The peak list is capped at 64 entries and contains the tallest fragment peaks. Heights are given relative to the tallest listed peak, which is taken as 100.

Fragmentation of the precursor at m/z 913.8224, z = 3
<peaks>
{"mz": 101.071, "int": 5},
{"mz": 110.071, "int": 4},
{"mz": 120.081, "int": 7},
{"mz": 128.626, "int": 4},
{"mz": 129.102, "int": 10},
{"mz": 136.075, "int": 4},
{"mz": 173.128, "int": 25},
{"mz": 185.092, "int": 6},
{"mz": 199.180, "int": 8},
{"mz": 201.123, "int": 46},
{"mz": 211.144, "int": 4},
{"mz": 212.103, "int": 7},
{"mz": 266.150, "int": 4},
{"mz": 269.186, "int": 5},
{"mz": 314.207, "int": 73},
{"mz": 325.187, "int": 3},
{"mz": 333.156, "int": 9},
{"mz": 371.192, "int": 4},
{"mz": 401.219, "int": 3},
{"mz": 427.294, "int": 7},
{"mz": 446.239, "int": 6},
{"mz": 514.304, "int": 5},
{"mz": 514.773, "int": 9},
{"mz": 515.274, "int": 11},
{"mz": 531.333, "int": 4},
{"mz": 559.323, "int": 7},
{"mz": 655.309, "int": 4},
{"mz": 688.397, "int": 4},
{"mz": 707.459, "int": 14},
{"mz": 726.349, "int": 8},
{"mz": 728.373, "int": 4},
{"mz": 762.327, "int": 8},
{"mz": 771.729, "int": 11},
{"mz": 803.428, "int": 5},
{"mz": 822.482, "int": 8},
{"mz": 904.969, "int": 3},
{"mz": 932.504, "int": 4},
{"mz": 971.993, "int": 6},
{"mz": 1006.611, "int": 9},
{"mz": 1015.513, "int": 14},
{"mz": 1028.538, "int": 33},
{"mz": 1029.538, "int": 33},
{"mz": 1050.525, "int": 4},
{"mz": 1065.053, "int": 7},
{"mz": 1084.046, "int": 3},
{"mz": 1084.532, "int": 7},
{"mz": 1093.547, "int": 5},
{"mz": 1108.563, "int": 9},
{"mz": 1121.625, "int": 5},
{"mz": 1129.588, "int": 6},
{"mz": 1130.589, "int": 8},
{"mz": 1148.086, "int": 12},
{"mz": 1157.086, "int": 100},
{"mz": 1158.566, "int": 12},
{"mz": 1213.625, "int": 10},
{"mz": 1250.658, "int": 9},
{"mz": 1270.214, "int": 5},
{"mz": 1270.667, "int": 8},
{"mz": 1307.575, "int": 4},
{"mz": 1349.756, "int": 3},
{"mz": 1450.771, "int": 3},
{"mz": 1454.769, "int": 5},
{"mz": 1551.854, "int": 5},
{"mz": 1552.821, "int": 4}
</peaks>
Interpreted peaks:
mz,ion
707.459,y5
822.482,y6 +D
1006.611,y8 +AI
1121.625,y9 +D
1250.658,y10 +E
1349.756,y11 +V
1450.771,y12 +T
1551.854,y13 +T
971.993,y16^2+ +FED
1015.513,y17^2+ +S
1065.053,y18^2+ +V
1108.563,y19^2+ +S
1157.086,y20^2+ +P
1213.625,y21^2+ +I
201.123,b2 +SI
314.207,b3 +I
427.294,b4 +I
129.102,y1-18
1148.086,y20-18^2+
173.128,a2
185.092,internal PS
211.144,internal IP
371.192,internal PSVS
120.081,Imm-F
136.075,Imm-Y
Sequences that fit: {"SIIIPSVSFEDTTVEDAIDYLRKK": 0.99}
Modifications: none
Calculated monoisotopic mass: 2738.4378 Da
Error: +2.8 ppm
Bonds covered: 15 of 23
From protein: Type II and III secretion system protein (Amuc_1098, B2UR39)
Protein positions: 289-312
Protein's organism: Akkermansia muciniphila
Precursor neutral mass: 2738.445 Da
Order taken from the database: S1-I2, F9-D11, A17-I18, Y20-K24
Likely also present: FGQLLPIWEEAPNLTPQDTEVLAR (3+, m/z 913.15): b3 333.156, b4 446.239, b5 559.323, y6 688.397, y7 803.428, y9 1028.538, y10 1129.588

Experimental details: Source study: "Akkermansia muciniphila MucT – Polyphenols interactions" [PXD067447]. Organism of origin: Akkermansia muciniphila ATCC BAA-835. The protein sample was treated with trypsin for digestion. Recorded with HCD fragmentation (instrument: Orbitrap Exploris 480).